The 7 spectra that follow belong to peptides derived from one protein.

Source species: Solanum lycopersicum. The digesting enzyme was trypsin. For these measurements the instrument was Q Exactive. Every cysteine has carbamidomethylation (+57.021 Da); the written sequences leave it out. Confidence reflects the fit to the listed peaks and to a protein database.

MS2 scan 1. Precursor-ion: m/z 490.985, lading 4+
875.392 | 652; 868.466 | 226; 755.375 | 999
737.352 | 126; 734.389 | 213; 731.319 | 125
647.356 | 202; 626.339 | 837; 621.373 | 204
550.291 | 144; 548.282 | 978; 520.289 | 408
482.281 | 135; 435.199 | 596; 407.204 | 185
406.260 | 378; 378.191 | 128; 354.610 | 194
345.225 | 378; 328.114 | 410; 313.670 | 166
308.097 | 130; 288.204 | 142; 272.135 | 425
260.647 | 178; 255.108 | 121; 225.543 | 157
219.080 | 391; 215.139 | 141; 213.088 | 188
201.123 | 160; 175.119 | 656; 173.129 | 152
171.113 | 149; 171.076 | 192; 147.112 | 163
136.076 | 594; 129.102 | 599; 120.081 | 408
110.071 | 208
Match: DRYIPDDAM(ox)IEGSHGLR
Reliability: very strong
Peak assignments: 755.375 y7 | 548.282 b4 | 626.339 y6 | 175.119 y1 | 875.392 b7 | 435.199 b3 | 136.076 imm(Y) | 272.135 b2 | 328.114 internal PDD | 520.289 a4 | 219.080 internal AM(ox) | 345.225 y3 | 868.466 y8 | 110.071 imm(H) | 213.088 internal PD | 407.204 a3 | 313.670 y6^2 | 171.113 internal GL | 288.204 y2 | 482.281 y4 | 378.191 y7^2 | 731.319 b13-H2O^2 | 255.108 b2-NH3

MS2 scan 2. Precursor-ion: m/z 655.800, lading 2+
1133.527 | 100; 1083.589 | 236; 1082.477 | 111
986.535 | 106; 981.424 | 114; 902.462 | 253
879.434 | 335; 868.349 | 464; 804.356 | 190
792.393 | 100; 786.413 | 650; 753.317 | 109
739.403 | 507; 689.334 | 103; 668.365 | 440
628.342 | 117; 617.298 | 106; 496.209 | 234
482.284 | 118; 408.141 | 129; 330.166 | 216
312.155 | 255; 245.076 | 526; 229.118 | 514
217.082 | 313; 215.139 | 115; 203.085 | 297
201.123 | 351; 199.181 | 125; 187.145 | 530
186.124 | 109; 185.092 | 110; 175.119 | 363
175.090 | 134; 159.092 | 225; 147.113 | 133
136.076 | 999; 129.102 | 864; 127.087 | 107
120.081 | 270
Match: IDTLDAWSM(ox)DK
Reliability: very strong
Peak assignments: 129.102 y1-H2O | 229.118 b2 | 868.349 y7 | 201.123 a2 | 312.155 b3-H2O | 496.209 y4 | 159.092 imm(W) | 330.166 b3 | 804.356 y7-CH4SO | 147.113 y1 | 981.424 y8 | 1082.477 y9 | 753.317 y6

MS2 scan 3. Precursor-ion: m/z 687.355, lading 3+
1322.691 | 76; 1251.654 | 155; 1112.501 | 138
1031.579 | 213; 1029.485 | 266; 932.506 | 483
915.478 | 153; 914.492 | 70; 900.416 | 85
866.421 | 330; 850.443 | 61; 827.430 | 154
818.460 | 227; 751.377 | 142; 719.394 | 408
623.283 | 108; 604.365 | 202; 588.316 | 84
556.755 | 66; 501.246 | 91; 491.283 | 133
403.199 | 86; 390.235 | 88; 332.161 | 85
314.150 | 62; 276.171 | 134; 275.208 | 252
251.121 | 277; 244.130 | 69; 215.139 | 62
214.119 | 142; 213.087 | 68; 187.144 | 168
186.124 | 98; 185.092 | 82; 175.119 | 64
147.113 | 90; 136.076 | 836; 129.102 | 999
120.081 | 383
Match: MFKPSFAGYVNVDLTDKK
Reliability: very strong
Peak assignments: 129.102 y1-H2O | 136.076 imm(Y) | 932.506 y8 | 719.394 y6 | 120.081 imm(F) | 866.421 b8 | 251.121 a2 | 1029.485 b9 | 275.208 y2 | 818.460 y7 | 1031.579 y9 | 604.365 y5 | 187.144 internal LT-CO | 1251.654 y11 | 827.430 y15^2 | 915.478 y8-NH3 | 214.119 internal VN | 276.171 internal FK | 491.283 y4 | 623.283 internal PSFAGY | 186.124 internal VN-CO | 147.113 y1 | 390.235 y3 | 403.199 internal PSFA | 332.161 internal PSF | 185.092 internal PS | 1322.691 y12 | 914.492 y8-H2O | 244.130 internal DK | 314.150 internal PSF-H2O | 215.139 internal LT

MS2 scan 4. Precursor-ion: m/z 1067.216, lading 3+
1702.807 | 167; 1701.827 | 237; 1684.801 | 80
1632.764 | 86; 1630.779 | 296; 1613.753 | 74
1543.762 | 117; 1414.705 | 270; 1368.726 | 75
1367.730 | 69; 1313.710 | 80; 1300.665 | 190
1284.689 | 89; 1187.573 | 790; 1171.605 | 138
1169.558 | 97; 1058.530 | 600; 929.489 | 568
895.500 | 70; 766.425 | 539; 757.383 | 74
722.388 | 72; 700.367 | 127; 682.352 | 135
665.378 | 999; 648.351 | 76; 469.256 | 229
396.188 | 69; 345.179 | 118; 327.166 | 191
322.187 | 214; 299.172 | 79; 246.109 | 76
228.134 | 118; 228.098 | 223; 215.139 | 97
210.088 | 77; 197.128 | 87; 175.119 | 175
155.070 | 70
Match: GSTVQGGLGPFGLLTLASENLEEYTPVFFR
Reliability: very strong
Peak assignments: 665.378 y5 | 1187.573 y9 | 1058.530 b12 | 929.489 y7 | 766.425 y6 | 1630.779 y13 | 1414.705 y11 | 1701.827 y14 | 469.256 y3 | 228.098 b3-H2O | 322.187 y2 | 327.166 b4-H2O | 1300.665 y10 | 175.119 y1 | 1171.605 b13 | 682.352 b8-H2O | 700.367 b8 | 345.179 b4 | 228.134 internal VQ | 1543.762 y12 | 215.139 internal LT | 1169.558 y9-H2O | 1284.689 b14 | 197.128 internal PV | 1684.801 y14-NH3 | 648.351 y5-NH3 | 246.109 b3 | 1368.726 b15-NH3 | 1613.753 y13-NH3 | 757.383 b9 | 1367.730 b15-H2O

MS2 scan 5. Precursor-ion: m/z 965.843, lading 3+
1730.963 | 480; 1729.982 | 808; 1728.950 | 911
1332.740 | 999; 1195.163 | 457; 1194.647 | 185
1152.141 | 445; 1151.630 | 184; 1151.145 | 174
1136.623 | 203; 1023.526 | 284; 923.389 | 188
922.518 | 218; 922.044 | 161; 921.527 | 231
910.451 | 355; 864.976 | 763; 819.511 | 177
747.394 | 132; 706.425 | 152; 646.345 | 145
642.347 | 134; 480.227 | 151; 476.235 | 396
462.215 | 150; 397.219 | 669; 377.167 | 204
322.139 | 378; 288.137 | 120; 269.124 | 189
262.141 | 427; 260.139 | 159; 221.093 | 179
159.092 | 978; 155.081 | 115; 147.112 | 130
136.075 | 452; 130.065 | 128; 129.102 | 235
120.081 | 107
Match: YGTWSGSTTILPGNKPVILYTGIVDDK
Reliability: very strong
Peak assignments: 1332.740 y12 | 159.092 imm(W) | 1728.950 y16 | 864.976 y16^2 | 397.219 internal PGNK | 136.075 imm(Y) | 262.141 y2 | 476.235 y4 | 322.139 b3 | 910.451 y8 | 1023.526 y9 | 129.102 y1-H2O | 921.527 y17^2 | 377.167 y3 | 1136.623 y10 | 269.124 internal PGN | 923.389 b9-H2O | 1194.647 y23^2 | 221.093 b2 | 1151.145 y22^2 | 260.139 internal TW-CO | 646.345 y6 | 747.394 y7 | 147.112 y1 | 288.137 internal TW | 155.081 internal PG

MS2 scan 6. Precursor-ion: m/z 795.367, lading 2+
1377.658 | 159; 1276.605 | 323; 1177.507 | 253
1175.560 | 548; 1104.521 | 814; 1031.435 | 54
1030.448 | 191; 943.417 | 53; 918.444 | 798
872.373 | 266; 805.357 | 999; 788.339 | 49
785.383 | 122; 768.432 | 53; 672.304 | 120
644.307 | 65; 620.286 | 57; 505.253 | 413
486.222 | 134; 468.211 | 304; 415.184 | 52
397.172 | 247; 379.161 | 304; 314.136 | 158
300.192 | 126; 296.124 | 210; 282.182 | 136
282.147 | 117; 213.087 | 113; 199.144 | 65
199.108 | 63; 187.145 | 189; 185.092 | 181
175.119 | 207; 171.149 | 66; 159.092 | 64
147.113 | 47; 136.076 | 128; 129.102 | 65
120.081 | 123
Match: DPTTAWLGQDGSWR
Reliability: strong
Peak assignments: 805.357 y7 | 1104.521 y9 | 918.444 y8 | 1175.560 y10 | 505.253 y4 | 1276.605 y11 | 468.211 b5-H2O | 397.172 b4-H2O | 296.124 b3-H2O | 175.119 y1 | 185.092 a2 | 1377.658 y12 | 314.136 b3 | 486.222 b5 | 785.383 b7 | 672.304 b6 | 213.087 b2 | 644.307 a6 | 159.092 imm(W) | 199.108 internal PT | 620.286 y5 | 415.184 b4 | 788.339 y7-NH3

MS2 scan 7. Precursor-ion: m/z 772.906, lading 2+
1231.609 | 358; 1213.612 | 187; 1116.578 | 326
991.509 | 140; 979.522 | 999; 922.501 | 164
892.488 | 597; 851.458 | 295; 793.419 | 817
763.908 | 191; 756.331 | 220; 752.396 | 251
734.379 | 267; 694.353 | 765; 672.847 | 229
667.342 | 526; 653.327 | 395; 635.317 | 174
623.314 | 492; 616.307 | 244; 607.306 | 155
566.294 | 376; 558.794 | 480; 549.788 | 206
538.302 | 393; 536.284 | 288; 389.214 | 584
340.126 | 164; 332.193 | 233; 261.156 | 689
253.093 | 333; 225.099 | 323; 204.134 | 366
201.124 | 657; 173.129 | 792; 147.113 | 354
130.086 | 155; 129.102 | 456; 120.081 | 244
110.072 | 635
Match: SLIDHSVVASFGAGGK
Reliability: very strong
Peak assignments: 979.522 y11 | 793.419 y9 | 173.129 a2 | 694.353 y8 | 261.156 y3 | 201.124 b2 | 110.072 imm(H) | 892.488 y10 | 389.214 y5 | 623.314 y7 | 558.794 y12^2 | 129.102 y1-H2O | 653.327 b6 | 538.302 a5 | 566.294 b5 | 204.134 y2 | 1231.609 y13 | 147.113 y1 | 253.093 internal DH | 1116.578 y12 | 225.099 internal HS | 851.458 b8 | 536.284 y6 | 734.379 b7-H2O | 752.396 b7 | 616.307 y13^2 | 120.081 imm(F) | 332.193 y4 | 672.847 y14^2 | 549.788 y12-H2O^2 | 763.908 precursor-H2O^2 | 1213.612 b12 | 635.317 b6-H2O | 922.501 b9 | 340.126 internal DHS | 130.086 y1-NH3

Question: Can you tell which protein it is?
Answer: Beta-fructofuranosidase (A0A3Q7IMP2).

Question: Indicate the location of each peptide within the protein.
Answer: DPTTAWLGQDGSWR (182-195), DRYIPDDAMIEGSHGLR (287-303), MFKPSFAGYVNVDLTDKK (492-509), SLIDHSVVASFGAGGK (514-529), IDTLDAWSMDK (560-570), YGTWSGSTTILPGNKPVILYTGIVDDK (666-692), GSTVQGGLGPFGLLTLASENLEEYTPVFFR (989-1018).

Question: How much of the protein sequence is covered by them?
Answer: 12% (133 of 1128 residues).